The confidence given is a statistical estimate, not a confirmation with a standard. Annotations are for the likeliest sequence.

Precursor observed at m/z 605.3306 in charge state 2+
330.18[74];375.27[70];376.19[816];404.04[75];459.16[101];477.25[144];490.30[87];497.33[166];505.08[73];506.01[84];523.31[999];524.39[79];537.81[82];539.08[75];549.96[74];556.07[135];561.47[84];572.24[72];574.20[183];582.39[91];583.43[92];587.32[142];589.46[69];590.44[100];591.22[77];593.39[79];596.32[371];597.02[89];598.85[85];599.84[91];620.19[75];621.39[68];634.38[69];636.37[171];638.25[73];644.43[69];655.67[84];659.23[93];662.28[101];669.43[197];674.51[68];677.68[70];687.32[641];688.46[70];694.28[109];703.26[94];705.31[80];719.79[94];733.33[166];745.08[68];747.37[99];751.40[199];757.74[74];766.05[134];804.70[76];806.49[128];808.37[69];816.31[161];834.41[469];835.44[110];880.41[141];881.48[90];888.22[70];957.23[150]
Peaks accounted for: y1+ 376.19 | y2+ 523.31 | y3+ 636.37 | y4+ 751.40 | y5+ 880.41 | y6++ 497.33 | b3+ 330.18 | b4+ 459.16 | b5+ 574.20 | b6+ 687.32 | b7+ 834.41 | b7-H2O+ 816.31 | prec-H2O++ 596.32 | y2+ 13C 524.39 | b6+ 13C 688.46 | b7+ 13C 835.44 | y5+ 13C 881.48
Match: TDIEDLFK[TMT6plex]
Conf.: 99%
Close rivals: none found
Modified residues: a TMT 6/10/11-plex tag on K8
Elemental formula: C52[13C]4H89N10[15N]O18
Precursor error: -2.1 ppm
Explained intensity: 53%
Source protein: 1-phosphatidylinositol 4,5-bisphosphate phosphodiesterase beta-4 (PLCB4, Q15147)
Position in protein: 220-227
Taxon: Homo sapiens
Measured neutral mass: 1208.647 Da
Residues whose order the peaks leave open: T1-D2

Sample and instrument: In terms of species, the sample is from Homo sapiens. For digestion, trypsin was used. Instrument used: Orbitrap Fusion. Fragmentation used: CID. Fragment tolerance: 0.5 m/z.